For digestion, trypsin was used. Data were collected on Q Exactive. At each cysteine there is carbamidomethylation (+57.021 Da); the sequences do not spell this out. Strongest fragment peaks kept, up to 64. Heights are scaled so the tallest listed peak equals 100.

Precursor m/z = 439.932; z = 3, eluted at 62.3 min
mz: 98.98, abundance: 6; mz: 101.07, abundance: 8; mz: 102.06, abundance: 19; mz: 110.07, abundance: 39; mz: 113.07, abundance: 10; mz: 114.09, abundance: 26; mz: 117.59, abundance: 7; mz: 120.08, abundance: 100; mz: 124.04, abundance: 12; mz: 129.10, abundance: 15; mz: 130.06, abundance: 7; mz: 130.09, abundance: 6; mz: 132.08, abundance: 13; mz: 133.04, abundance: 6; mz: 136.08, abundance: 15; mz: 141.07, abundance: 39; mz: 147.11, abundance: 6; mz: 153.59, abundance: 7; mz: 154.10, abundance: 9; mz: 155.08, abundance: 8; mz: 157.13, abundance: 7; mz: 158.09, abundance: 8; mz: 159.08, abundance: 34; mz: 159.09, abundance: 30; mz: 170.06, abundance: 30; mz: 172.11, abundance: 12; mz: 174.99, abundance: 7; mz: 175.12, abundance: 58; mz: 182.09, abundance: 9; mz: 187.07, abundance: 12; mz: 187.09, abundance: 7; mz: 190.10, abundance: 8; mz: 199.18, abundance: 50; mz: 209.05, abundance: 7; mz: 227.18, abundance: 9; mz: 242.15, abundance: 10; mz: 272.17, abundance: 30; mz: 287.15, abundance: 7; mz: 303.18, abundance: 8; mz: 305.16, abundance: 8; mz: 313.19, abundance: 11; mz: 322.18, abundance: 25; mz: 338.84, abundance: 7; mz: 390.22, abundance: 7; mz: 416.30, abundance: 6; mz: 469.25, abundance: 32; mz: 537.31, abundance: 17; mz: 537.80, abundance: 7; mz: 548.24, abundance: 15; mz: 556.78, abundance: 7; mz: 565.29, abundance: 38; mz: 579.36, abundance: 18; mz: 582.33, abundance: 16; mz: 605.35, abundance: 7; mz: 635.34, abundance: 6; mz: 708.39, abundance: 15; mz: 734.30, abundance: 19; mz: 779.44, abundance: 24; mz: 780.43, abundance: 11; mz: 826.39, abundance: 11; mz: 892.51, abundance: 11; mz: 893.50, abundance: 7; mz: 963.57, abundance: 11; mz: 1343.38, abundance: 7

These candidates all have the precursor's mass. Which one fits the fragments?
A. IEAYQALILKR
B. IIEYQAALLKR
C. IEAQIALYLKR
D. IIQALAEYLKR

IIQALAEYLKR, option D. b and y ions matched in the spectrum: 2 for A, 3 for B, 3 for C and 9 for D.

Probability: 99%
Marked peaks:
- 101.07: imm. Q
- 102.06: imm. E
- 136.08: imm. Y
- 158.09: y1-NH3
- 175.12: y1
- 199.18: a2
- 227.18: b2
- 313.19: internal IQA
- 390.22: y6^2
- 416.30: y3
- 537.31: y9-H2O^2
- 537.80: y9-NH3^2
- 579.36: y4
- 708.39: y5
- 779.44: y6
- 892.51: y7
- 963.57: y8